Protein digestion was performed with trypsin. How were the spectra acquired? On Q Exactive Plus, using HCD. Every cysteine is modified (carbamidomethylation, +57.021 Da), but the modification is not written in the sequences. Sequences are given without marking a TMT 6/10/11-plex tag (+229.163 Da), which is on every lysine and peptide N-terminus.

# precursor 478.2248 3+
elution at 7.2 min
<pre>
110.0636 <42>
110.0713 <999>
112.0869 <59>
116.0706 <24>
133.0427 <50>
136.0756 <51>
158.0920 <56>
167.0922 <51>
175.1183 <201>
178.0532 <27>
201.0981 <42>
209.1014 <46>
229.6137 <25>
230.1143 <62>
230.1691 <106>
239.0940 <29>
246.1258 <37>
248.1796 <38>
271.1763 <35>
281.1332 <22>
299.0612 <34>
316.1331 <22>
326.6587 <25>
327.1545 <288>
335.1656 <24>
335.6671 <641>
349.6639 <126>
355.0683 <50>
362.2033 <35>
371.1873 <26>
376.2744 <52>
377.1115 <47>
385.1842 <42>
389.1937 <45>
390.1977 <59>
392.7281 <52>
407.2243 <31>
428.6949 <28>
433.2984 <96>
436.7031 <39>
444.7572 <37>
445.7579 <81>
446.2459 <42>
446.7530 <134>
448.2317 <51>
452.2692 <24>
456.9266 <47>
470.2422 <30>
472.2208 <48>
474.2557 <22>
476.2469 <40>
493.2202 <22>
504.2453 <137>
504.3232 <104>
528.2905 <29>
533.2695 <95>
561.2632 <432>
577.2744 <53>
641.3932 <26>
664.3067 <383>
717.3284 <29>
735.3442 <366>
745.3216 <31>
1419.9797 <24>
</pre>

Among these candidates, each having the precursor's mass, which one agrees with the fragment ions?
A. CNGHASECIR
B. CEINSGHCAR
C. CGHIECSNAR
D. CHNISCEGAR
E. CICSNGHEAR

A
The number of matched b and y ions is 13 for A, 2 for B, 2 for C, 2 for D and 2 for E.

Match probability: 0.99
Fragment annotation: {"imm. H": 110.07, "imm. R-NH3": 112.09, "imm. C(cam)": 133.04, "y1-NH3": 158.09, "y1": 175.12, "int HA": 209.10, "tag ion": 230.17, "y2-NH3": 271.18, "b4 2+": 349.66, "a1": 362.20, "int SEC": 377.11, "b5 2+": 385.18, "b1": 390.20, "b6 2+": 428.69, "y7 2+": 436.70, "y3": 448.23, "precursor-H2O 3+": 472.22, "a2": 476.25, "b7 2+": 493.22, "b2": 504.25, "a3": 533.27, "b3": 561.26, "y4": 577.27, "y5": 664.31, "y6-H2O": 717.33, "y6": 735.34}